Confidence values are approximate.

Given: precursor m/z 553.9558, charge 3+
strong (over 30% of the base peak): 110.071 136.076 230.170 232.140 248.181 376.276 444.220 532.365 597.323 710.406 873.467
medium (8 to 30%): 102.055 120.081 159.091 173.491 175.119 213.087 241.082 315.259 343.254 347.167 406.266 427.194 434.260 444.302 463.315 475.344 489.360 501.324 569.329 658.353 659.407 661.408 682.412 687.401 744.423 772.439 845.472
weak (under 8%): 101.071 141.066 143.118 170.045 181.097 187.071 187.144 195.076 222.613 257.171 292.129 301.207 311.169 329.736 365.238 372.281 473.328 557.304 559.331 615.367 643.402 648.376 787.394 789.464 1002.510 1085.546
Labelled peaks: 175.119: y1; 232.140: y2; 347.167: y3; 444.220: y4; 222.613: y4++; 557.304: y5; 658.353: y6; 787.394: y7; 343.254: b1; 444.302: b2; 501.324: b3; 687.401: b4; 744.423: b5; 873.467: b6; 1002.510: b7; 427.194: y4-NH3; 1085.546: b8-H2O; 315.259: a1; 473.328: a3; 659.407: a4; 845.472: a6; 102.055: imm. E; 159.091: imm. W; 230.170: whole tag
Top candidate: (+229.16)-ITGWGEETLPDGR, 99%
Mods: a TMT 6/10/11-plex tag on the N-terminus
Elemental formula: C70[13C]4H115N18[15N]O24
Mass error: -0.7 ppm
Explained intensity: 36%
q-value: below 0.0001
Order not fixed by the main ion series: none
Apparently also in the isolation window: (+229.16)-GFYIYQEGVK(+229.16) [z=3] - 376.276: y1; 434.260: b2; 475.344: y2; 532.365: y3; 597.323: b3; 661.408: y4; 710.406: b4; 789.464: y5

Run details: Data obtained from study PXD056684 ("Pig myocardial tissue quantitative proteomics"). Organism of origin: Sus scrofa domesticus. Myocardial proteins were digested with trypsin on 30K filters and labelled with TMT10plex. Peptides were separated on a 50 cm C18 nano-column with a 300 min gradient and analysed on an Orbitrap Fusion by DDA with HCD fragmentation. The digest was prepared with trypsin. Instrument = Orbitrap Fusion; fragmentation = HCD.